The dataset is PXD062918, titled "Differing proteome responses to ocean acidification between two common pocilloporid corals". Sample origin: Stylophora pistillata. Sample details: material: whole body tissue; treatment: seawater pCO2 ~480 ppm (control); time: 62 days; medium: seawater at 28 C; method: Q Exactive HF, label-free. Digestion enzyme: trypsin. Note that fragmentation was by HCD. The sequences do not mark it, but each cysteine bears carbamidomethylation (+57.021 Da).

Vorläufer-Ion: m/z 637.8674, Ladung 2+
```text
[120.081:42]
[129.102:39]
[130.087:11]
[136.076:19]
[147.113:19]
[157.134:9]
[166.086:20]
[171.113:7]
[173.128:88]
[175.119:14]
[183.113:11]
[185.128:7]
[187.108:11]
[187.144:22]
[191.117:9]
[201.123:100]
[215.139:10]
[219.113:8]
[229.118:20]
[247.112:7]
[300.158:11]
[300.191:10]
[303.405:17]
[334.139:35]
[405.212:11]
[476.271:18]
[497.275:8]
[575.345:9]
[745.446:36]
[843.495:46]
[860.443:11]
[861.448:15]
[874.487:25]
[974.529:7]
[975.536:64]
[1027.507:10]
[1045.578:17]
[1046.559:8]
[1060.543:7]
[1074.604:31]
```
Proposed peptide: SLVTEGLVTVEK (secure, 99%)
Mods: none | Theoretical neutral mass: 1273.7129 Da | Organism: Stylophora pistillata | Neutral mass: 1273.720 Da | Order taken from the database: S1-L2, G6-L7, T9-E11
Assigned peaks: y1-18 129.102, y1-17 130.087, y1 147.113, internal GL 171.113, a2 173.128, b2-18 183.113, b2 201.123, internal VE 229.118, internal EGL 300.158, b3 300.191, y4 476.271, y5 575.345, y7 745.446, y8 874.487, y9 975.536, y10 1074.604